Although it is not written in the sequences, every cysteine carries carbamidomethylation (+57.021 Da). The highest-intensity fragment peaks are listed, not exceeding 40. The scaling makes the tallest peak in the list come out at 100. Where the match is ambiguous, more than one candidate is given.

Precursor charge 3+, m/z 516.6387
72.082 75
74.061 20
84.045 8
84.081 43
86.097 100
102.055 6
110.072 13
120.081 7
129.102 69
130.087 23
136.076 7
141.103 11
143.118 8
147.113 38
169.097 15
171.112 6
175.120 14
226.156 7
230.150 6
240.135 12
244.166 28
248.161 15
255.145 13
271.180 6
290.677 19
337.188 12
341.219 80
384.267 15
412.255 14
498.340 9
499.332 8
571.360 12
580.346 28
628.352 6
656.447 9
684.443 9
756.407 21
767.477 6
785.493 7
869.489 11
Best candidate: KPMSLAAGLVPAAPPK (almost certain, 99%)
Modified residues: none; Chemical formula: C71H122N18O18S; Precursor mass error: +2.4 ppm; Protein match: Microtubule-associated protein (MAP4, A0ABI8AQJ9); Protein positions: 1846-1861; Species: Felis catus; Order not shown by the fragments: K1-P2, M3-A6, A7-G8, P11-A12
Annotated peaks: imm. V = 72.08, y1++ = 74.06, imm. K-NH3 = 84.08, imm. L/I = 86.10, y1-H2O = 129.10, y1-NH3 = 130.09, int(PA-CO) = 141.10, y1 = 147.11, int(PA) = 169.10, y3++ = 171.11, b2 = 226.16, int(PAA) = 240.14, y2 = 244.17, y6++ = 290.68, int(PAAP) = 337.19, y3 = 341.22, y4 = 412.26, y6 = 580.35, b6 = 628.35, b8 = 756.41, b9 = 869.49

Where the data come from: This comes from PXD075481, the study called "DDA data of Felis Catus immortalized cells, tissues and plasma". The material is from Felis catus. Sample details: material: brain tissue; health: healthy. The enzyme used for digestion was trypsin. MS instrument: Q Exactive HF | fragmentation: HCD.